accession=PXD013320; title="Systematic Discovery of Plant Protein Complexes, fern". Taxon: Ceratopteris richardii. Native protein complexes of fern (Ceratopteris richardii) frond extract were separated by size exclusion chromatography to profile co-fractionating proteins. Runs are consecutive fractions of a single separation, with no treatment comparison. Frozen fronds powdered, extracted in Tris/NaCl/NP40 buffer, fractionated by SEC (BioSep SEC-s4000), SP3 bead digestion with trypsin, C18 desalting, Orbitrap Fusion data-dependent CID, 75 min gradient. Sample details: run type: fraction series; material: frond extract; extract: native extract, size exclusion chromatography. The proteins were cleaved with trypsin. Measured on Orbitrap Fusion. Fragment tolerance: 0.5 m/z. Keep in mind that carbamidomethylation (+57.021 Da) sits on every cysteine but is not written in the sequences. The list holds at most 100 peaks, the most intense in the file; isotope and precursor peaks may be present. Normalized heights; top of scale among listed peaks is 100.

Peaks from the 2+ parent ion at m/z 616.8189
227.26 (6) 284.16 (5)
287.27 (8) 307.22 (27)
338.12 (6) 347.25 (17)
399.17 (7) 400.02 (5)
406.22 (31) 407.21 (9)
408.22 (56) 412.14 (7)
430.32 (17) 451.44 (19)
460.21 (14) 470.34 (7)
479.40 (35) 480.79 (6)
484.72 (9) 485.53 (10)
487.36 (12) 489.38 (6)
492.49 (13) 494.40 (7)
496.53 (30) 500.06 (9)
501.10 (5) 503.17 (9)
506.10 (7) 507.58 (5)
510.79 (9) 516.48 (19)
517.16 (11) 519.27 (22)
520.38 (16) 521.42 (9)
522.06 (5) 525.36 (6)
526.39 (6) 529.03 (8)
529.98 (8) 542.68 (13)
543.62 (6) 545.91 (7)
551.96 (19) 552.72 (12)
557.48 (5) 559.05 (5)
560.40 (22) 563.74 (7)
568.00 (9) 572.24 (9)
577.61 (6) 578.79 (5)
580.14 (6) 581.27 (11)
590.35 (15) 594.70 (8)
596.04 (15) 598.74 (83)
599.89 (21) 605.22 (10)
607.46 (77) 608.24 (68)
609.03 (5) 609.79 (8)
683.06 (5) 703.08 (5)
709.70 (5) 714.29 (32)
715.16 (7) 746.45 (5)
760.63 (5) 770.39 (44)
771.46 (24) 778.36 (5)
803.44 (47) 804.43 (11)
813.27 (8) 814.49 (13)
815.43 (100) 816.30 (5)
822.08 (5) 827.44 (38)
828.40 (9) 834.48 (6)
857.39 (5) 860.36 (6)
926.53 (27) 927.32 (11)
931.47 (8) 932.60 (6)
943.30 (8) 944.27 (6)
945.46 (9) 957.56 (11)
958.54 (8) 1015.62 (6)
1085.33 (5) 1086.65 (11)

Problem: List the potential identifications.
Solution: (ac)-ASTQGQVIVCK
Conf.: near certain

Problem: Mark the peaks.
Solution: 307.22 (y2) | 406.22 (y3) | 519.27 (y4) | 746.45 (y6) | 803.44 (y7) | 931.47 (y8) | 560.40 (y10^2) | 430.32 (b4) | 487.36 (b5) | 714.29 (b7) | 827.44 (b8) | 926.53 (b9) | 1086.65 (b10) | 1015.62 (y9-NH3) | 284.16 (b3-H2O) | 412.14 (b4-H2O) | 607.46 (precursor-H2O^2) | 407.21 (y3+i) | 715.16 (b7+i) | 804.43 (y7+i) | 828.40 (b8+i) | 932.60 (y8+i)

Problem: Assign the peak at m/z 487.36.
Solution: Peak m/z 487.36 -> b5: the first 5 residues (ASTQG), charge 1+.

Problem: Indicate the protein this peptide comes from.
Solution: S-(hydroxymethyl)glutathione dehydrogenase (KP509_09G017100, A0A8T2U4W2), residues 2 to 12.

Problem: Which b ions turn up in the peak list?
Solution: b4, b5, b7, b8, b9 and b10.